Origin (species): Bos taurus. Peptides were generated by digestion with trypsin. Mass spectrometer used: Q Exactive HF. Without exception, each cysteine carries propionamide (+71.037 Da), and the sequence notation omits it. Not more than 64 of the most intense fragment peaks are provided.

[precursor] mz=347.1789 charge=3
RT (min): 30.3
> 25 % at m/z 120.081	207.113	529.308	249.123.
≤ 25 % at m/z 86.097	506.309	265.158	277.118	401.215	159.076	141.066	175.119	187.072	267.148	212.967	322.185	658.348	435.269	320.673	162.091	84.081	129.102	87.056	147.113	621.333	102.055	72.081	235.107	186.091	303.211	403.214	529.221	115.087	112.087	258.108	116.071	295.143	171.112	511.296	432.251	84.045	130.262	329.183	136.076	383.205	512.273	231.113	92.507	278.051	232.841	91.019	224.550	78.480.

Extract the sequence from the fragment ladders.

Precursor (3+) at m/z 347.1789: neutral mass 1038.515 Da.

y series (read from the C-terminus; start 19.018, water plus a proton):
y1 147.113: +128.095 = K
y2 303.211: +156.098 = R
y3 432.251: +129.040 = E
y4 529.308: +97.057 = P
y5 658.348: +129.040 = E
The gap from the last y ion to the whole peptide (MH+) is 381.17, which corresponds to a stretch of undetermined residues

Together the steps give {381.17}EPERK, with each open stretch written as its mass.

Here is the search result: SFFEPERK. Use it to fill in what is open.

SFF accounts for the 381.17 gap (calc. 381.169).
Calculated mass 1038.513 Da; observed 1038.515 Da.

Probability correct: 99%
Assigned peaks:
- 147.113: y1
- 303.211: y2
- 432.251: y3
- 529.308: y4
- 265.158: y4^2+
- 658.348: y5
- 403.214: y6^2+
- 235.107: b2
- 129.102: y1-H2O
- 511.296: y4-H2O
- 512.273: y4-NH3
- 320.673: y5-H2O^2+
- 207.113: a2
- 249.123: internal FE-CO
- 267.148: internal FF-CO
- 277.118: internal FE
- 295.143: internal FF
- 383.205: internal PER
- 84.045: immonium E-H2O
- 84.081: immonium K-NH3
- 102.055: immonium E
- 112.087: immonium R-NH3
- 120.081: immonium F